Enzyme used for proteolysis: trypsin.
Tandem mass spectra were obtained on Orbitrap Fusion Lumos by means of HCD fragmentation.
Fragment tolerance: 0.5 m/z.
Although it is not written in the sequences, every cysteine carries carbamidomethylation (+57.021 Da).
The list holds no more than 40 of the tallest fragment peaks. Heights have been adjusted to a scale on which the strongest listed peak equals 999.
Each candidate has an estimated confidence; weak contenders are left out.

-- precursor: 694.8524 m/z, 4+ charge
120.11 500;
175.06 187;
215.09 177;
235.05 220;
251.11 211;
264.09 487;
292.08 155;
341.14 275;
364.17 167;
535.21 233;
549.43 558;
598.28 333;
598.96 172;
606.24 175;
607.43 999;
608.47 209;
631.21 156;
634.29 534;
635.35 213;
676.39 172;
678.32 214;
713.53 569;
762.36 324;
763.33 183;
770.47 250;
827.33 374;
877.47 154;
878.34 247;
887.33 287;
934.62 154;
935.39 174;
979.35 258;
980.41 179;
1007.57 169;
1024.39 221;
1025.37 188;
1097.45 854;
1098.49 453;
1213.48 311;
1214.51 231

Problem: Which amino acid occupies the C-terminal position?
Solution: The residue is arginine (R).

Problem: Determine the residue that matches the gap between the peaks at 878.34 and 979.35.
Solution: The step is 101.01; threonine (T) has residue mass 101.05 and matches it.

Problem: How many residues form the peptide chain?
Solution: Length: 24 residues.

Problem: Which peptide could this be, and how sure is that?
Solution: LHINGVQFDVNNPDPHTSLNEFIR - 99%

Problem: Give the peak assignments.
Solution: 120.11 is immonium F, 175.06 is y1, 251.11 is b2, 364.17 is b3, 535.21 is b5, 607.43 is y10^2+, 634.29 is b6, 635.35 is b6 isotope, 676.39 is b12^2+, 678.32 is y5, 713.53 is y12^2+, 762.36 is b7, 763.33 is b7 isotope, 770.47 is y13^2+, 827.33 is y14^2+, 878.34 is y7, 934.62 is y16^2+, 979.35 is y8, 980.41 is y8 isotope, 1024.39 is b9, 1213.48 is y10, 1214.51 is y10 isotope

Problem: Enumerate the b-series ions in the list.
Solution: b2, b3, b5, b6, b7, b9 and b12.

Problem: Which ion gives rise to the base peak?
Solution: m/z 607.43: y10^2+, the last 10 residues (PHTSLNEFIR), charge 2+.

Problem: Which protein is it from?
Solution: FAD-binding PCMH-type domain-containing protein (A0A913X1S1), residues 37 to 60; number of other genes with the same peptide: 1.